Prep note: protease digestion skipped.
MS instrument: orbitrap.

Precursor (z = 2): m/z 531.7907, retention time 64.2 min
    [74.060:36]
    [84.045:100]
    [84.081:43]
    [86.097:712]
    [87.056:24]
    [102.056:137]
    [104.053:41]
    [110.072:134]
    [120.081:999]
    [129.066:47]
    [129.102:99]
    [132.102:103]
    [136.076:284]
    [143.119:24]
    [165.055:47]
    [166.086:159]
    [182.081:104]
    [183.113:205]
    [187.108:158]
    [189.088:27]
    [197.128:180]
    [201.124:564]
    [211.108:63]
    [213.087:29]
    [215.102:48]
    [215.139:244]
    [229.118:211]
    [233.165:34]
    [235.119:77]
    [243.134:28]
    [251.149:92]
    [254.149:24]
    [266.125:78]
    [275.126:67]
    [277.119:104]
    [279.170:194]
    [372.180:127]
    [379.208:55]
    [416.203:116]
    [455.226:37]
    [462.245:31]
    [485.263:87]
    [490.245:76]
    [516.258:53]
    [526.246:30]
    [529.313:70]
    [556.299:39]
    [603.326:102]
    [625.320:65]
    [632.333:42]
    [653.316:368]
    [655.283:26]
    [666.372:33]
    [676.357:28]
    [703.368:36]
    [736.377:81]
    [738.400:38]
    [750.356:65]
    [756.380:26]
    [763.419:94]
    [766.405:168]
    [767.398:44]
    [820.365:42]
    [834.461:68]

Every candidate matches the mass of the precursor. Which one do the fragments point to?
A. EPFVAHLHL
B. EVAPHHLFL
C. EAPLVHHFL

Answer B: EVAPHHLFL. Matching the b and y ions to the spectrum gives 1 for A, 7 for B and 2 for C.

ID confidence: high
Annotated peaks: y1 132.102; y2 279.170; y4 529.313; y5 666.372; y6 763.419; y7 834.461; b2 229.118; b2-18 211.108; b5-18 516.258; b6-18 653.316; b7-18 766.405; a1 102.056; a2 201.124; internal PH 235.119; internal HL 251.149; internal HH 275.126; internal PHH 372.180; internal PHHL 485.263; internal PHHLF 632.333; immonium E-18 84.045; immonium L/I 86.097; immonium H 110.072; immonium F 120.081